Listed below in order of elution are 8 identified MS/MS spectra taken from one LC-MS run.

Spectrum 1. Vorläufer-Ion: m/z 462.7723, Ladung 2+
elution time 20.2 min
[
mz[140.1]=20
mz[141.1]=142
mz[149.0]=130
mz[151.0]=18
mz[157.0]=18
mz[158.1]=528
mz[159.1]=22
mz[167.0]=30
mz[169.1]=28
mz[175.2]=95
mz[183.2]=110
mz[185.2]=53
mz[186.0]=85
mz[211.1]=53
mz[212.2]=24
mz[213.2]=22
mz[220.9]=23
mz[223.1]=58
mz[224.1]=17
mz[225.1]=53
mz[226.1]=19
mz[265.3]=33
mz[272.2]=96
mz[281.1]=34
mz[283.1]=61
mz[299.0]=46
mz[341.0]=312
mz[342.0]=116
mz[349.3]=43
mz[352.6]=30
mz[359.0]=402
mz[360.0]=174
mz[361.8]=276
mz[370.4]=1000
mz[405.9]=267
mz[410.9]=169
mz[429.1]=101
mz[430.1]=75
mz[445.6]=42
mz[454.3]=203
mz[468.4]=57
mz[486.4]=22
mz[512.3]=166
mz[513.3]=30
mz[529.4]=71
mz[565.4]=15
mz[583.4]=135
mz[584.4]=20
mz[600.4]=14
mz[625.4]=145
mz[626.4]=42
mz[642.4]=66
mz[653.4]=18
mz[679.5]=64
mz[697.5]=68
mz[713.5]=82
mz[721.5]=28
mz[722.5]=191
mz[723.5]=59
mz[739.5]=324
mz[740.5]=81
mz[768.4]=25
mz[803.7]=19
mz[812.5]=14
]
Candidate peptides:
#1 NAPLTRPR | very high
Interpreted peaks: 175.2 [y1]; 272.2 [y2]; 529.4 [y4]; 642.4 [y5]; 739.5 [y6]; 370.4 [y6²⁺]; 405.9 [y7²⁺]; 186.0 [b2]; 283.1 [b3]; 653.4 [b6]; 512.3 [y4-NH3]; 721.5 [y6-H2O]; 169.1 [b2-NH3]; 158.1 [a2]; 625.4 [y5-NH3 or a6]; 722.5 [y6-NH3 or a7]; 513.3 [y4-NH3 13C]; 740.5 [y6 13C]

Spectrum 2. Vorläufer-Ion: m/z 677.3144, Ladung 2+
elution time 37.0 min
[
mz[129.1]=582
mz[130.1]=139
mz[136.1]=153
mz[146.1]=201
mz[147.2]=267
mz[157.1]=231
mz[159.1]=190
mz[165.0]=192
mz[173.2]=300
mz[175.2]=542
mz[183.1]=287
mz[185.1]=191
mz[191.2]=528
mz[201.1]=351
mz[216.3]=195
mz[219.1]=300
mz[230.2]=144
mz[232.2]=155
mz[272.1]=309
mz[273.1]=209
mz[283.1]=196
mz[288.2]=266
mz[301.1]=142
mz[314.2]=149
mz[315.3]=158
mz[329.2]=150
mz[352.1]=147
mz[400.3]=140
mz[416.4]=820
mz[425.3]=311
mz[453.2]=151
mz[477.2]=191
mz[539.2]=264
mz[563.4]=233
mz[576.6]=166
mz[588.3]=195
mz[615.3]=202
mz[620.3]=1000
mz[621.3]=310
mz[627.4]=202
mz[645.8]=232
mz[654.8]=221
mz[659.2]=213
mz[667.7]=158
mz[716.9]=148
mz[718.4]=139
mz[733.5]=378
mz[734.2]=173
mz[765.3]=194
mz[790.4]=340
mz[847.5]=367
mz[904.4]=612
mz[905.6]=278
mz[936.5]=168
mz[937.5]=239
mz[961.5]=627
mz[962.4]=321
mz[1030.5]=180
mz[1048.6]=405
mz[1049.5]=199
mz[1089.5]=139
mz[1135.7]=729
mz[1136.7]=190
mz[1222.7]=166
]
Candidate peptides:
#1 MSSSGGGGIGFGSPR | very high
Interpreted peaks: 175.2 [y1]; 272.1 [y2]; 416.4 [y4]; 563.4 [y5]; 620.3 [y6]; 733.5 [y7]; 790.4 [y8]; 847.5 [y9]; 904.4 [y10]; 961.5 [y11]; 1048.6 [y12]; 1135.7 [y13]; 1222.7 [y14]; 219.1 [b2]; 734.2 [b9]; 157.1 [y1-H2O]; 201.1 [b2-H2O]; 288.2 [b3-H2O]; 191.2 [a2]; 905.6 [y10 13C]; 962.4 [y11 13C]; 1049.5 [y12 13C]; 1136.7 [y13 13C]

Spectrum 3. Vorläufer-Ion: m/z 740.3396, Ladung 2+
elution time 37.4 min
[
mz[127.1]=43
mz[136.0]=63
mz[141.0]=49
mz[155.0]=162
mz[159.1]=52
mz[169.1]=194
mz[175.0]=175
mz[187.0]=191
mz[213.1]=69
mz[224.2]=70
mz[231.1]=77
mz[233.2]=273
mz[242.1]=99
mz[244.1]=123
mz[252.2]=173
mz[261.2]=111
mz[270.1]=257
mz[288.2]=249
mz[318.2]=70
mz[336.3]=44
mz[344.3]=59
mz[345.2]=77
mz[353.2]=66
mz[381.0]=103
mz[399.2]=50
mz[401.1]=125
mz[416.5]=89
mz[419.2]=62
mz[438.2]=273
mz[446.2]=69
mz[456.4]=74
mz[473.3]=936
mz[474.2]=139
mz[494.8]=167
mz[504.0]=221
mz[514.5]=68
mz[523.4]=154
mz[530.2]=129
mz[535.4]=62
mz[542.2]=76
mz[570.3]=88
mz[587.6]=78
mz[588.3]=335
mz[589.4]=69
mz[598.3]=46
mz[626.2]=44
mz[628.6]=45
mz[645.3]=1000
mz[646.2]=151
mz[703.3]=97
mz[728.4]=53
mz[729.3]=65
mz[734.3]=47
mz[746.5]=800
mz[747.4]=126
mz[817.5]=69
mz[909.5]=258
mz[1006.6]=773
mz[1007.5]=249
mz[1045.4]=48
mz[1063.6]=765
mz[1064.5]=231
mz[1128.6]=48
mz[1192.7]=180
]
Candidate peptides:
#1 EGTEGPYTGN(deam)GGALR | very high
Interpreted peaks: 175.0 [y1]; 416.5 [y4]; 473.3 [y5]; 588.3 [y6]; 645.3 [y7]; 746.5 [y8]; 909.5 [y9]; 1006.6 [y10]; 504.0 [y10²⁺]; 1063.6 [y11]; 187.0 [b2]; 734.3 [b7]; 570.3 [y6-H2O]; 728.4 [y8-H2O]; 729.3 [y8-NH3]; 494.8 [y10-H2O²⁺]; 523.4 [y11-H2O²⁺]; 169.1 [b2-H2O]; 817.5 [b8-H2O]; 159.1 [a2]; 446.2 [a5]; 270.1 [b3-H2O or y2-H2O]; 288.2 [b3 or y2]; 1192.7 [y12 or b13]; 136.0 [Y immonium]; 589.4 [y6 13C]; 646.2 [y7 13C]; 747.4 [y8 13C]

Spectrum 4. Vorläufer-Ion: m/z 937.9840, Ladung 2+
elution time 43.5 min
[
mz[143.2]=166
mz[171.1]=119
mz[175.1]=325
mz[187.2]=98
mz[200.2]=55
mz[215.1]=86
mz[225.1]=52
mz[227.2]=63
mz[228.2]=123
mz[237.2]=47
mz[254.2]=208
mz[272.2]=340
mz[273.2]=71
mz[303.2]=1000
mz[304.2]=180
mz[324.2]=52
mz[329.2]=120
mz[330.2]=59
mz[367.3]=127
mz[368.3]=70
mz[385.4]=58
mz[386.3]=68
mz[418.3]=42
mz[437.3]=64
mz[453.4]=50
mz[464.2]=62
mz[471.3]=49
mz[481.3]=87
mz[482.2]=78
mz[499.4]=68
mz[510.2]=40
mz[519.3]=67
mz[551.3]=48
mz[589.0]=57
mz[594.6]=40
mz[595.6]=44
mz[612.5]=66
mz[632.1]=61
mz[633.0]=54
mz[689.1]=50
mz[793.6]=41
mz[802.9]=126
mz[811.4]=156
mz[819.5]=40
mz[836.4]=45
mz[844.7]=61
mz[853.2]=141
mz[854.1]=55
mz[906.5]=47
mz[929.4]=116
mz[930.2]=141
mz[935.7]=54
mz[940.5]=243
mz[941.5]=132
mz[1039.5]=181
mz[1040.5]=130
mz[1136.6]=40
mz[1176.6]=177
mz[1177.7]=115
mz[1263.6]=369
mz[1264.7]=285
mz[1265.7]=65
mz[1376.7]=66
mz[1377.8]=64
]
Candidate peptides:
#1 GITINISHVEYQ(deam)TDKR | high
Interpreted peaks: 175.1 [y1]; 303.2 [y2]; 418.3 [y3]; 519.3 [y4]; 811.4 [y6]; 940.5 [y7]; 1039.5 [y8]; 1176.6 [y9]; 589.0 [y9²⁺]; 1263.6 [y10]; 1376.7 [y11]; 689.1 [y11²⁺]; 802.9 [y13²⁺]; 853.2 [y14²⁺]; 171.1 [b2]; 272.2 [b3]; 385.4 [b4]; 499.4 [b5]; 612.5 [b6]; 836.4 [b8]; 935.7 [b9]; 254.2 [b3-H2O]; 367.3 [b4-H2O]; 481.3 [b5-H2O]; 819.5 [b8-NH3]; 143.2 [a2]; 471.3 [a5]; 941.5 [y7 13C]; 1040.5 [y8 13C]; 1177.7 [y9 13C]; 1264.7 [y10 13C]; 1377.8 [y11 13C]

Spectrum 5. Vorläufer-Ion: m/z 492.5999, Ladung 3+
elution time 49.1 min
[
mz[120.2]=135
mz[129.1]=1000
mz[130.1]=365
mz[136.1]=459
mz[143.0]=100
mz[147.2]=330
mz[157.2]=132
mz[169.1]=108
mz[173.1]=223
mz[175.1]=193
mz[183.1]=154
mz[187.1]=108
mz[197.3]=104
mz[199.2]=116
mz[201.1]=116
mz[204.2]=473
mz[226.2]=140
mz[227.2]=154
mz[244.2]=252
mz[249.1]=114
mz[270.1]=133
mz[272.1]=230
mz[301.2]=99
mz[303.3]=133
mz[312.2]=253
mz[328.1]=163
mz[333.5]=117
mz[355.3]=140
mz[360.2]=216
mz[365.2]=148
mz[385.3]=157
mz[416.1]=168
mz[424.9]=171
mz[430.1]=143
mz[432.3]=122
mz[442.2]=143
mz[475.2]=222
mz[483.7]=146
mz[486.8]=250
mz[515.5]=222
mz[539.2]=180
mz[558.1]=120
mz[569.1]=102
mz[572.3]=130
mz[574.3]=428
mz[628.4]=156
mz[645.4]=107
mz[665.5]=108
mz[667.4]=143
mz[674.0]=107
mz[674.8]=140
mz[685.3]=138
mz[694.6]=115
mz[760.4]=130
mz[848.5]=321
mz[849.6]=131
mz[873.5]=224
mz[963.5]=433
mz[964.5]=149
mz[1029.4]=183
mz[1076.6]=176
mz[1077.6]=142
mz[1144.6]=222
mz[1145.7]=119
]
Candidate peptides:
#1 KN(deam)GVLDYLRPDGK | very high
Interpreted peaks: 147.2 [y1]; 204.2 [y2]; 572.3 [y5]; 848.5 [y7]; 424.9 [y7²⁺]; 963.5 [y8]; 1076.6 [y9]; 674.8 [y12²⁺]; 244.2 [b2]; 301.2 [b3]; 628.4 [b6]; 129.1 [y1-H2O]; 667.4 [y6-H2O]; 226.2 [b2-H2O]; 227.2 [b2-NH3]; 665.5 [b12²⁺ or y12-H2O²⁺]; 486.8 [parent-H2O³⁺]; 136.1 [Y immonium]; 849.6 [y7 13C]; 964.5 [y8 13C]; 1077.6 [y9 13C]

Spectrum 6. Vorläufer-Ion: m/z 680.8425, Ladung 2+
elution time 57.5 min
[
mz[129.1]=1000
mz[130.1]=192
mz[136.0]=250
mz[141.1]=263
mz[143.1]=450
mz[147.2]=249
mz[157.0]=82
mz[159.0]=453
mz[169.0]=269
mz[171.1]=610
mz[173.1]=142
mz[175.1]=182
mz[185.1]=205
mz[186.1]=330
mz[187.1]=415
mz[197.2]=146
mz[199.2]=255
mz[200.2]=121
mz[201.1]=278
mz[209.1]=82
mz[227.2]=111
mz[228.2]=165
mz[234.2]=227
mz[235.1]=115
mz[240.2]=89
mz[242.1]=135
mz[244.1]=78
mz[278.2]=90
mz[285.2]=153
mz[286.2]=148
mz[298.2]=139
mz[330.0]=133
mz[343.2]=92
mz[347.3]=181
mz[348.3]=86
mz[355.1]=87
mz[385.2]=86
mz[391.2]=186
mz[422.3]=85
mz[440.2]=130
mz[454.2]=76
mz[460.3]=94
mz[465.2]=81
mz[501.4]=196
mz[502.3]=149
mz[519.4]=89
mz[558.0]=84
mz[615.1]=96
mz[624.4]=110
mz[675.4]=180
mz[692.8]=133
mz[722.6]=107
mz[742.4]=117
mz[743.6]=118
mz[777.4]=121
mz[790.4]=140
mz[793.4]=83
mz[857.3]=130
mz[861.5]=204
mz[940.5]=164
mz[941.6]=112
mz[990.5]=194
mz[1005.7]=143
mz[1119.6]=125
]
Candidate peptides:
#1 GLAEEADGVQLMK | very high
Interpreted peaks: 147.2 [y1]; 278.2 [y2]; 391.2 [y3]; 519.4 [y4]; 675.4 [y6]; 790.4 [y7]; 861.5 [y8]; 990.5 [y9]; 1119.6 [y10]; 171.1 [b2]; 242.1 [b3]; 129.1 [y1-H2O]; 501.4 [y4-H2O]; 143.1 [a2]; 343.2 [a4]

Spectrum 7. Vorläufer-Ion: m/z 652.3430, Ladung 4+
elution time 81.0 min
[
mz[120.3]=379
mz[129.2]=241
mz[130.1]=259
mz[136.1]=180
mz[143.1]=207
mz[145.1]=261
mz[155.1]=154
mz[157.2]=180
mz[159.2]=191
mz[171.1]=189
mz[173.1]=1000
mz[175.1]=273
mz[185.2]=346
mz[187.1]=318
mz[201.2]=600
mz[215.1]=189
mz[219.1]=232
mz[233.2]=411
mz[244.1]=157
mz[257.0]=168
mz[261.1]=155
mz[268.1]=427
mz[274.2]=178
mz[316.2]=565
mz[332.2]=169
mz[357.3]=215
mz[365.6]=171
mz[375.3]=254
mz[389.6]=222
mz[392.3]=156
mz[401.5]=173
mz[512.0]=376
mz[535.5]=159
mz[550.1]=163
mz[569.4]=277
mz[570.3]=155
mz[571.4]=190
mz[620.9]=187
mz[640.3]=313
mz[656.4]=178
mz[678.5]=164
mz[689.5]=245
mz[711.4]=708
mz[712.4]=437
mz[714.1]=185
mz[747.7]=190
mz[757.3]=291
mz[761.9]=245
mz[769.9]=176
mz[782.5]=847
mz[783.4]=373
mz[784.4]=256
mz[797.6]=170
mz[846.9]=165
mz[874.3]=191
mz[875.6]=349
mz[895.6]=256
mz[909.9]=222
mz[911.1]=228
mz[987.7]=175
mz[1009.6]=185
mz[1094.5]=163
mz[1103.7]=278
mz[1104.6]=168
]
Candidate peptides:
#1 ATIAFLGLGHMGGPMAANLAAAGHTVR with an M+1 precursor | very high
Interpreted peaks: 175.1 [y1]; 274.2 [y2]; 375.3 [y3]; 569.4 [y5]; 640.3 [y6]; 711.4 [y7]; 782.5 [y8]; 895.6 [y9]; 1009.6 [y10]; 747.7 [y16²⁺]; 909.9 [y19²⁺]; 173.1 [b2]; 357.3 [b4]; 157.2 [y1-H2O]; 155.1 [b2-H2O]; 268.1 [b3-H2O]; 656.4 [b7-H2O]; 846.9 [b18-H2O²⁺]; 145.1 [a2]; 120.3 [F immonium]; 783.4 [y8 13C]

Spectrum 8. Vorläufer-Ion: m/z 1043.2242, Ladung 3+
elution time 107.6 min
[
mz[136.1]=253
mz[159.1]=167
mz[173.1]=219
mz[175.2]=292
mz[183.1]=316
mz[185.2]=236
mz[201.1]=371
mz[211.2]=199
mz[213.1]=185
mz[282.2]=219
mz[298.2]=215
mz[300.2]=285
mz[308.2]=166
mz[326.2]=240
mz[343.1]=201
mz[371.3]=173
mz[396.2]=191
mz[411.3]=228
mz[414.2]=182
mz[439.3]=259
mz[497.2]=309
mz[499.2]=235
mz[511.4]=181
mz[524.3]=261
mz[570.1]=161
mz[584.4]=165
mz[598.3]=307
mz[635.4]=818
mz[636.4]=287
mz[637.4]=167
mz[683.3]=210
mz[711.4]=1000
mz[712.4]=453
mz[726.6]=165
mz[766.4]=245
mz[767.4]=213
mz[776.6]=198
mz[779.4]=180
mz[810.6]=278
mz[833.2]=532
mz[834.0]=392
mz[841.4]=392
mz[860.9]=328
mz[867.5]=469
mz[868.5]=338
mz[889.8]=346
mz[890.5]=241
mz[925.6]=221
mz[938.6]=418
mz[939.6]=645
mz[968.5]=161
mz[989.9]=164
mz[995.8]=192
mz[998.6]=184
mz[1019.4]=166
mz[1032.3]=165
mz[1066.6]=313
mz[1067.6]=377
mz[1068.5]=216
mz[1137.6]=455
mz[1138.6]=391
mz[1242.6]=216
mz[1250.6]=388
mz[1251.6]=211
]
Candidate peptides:
#1 LRNDVLPPLTDSDDLLVLAQATMPSYLR with an M+1 precursor | very high
Interpreted peaks: 175.2 [y1]; 635.4 [y5]; 766.4 [y6]; 867.5 [y7]; 938.6 [y8]; 1066.6 [y9]; 1137.6 [y10]; 1250.6 [y11]; 499.2 [b4]; 598.3 [b5]; 711.4 [b6]; 776.6 [b14²⁺]; 833.2 [b15²⁺]; 889.8 [b16²⁺]; 779.4 [y14-H2O²⁺]; 995.8 [b18²⁺ or y18-H2O²⁺]; 136.1 [Y immonium]; 636.4 [y5 13C]; 712.4 [b6 13C]; 1138.6 [y10 13C]; 1251.6 [y11 13C]

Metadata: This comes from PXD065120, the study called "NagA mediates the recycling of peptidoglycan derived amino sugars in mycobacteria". The sample was taken from Mycolicibacterium smegmatis. Cleavage enzyme: trypsin. The mass spectrometer was Orbitrap Fusion. Fragment tolerance: 0.5 m/z.